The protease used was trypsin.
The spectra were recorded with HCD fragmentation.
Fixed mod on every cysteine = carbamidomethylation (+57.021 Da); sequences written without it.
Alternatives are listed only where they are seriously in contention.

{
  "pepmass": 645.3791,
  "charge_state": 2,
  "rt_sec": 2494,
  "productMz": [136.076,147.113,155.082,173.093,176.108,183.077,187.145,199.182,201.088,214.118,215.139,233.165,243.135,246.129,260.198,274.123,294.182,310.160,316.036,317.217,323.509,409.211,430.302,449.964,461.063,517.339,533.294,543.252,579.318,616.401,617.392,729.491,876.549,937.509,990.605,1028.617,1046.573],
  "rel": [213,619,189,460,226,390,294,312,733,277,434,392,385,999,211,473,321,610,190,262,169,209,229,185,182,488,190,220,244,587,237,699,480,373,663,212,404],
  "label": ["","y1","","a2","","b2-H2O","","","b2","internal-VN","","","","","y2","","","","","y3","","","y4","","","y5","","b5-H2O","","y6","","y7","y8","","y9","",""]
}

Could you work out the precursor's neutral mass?
In daltons, 1288.744, from (m/z − 1.00728) × 2.

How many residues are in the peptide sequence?
Residues: 12.

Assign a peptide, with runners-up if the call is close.
EAVNFLVSLGLK
Probability: 99%

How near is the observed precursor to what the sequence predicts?
With a calculated m/z of 645.3768, the error comes to +3.5 ppm.

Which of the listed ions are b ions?
b2.

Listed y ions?
y1, y2, y3, y4, y5, y6, y7, y8 and y9.

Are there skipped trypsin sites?
No.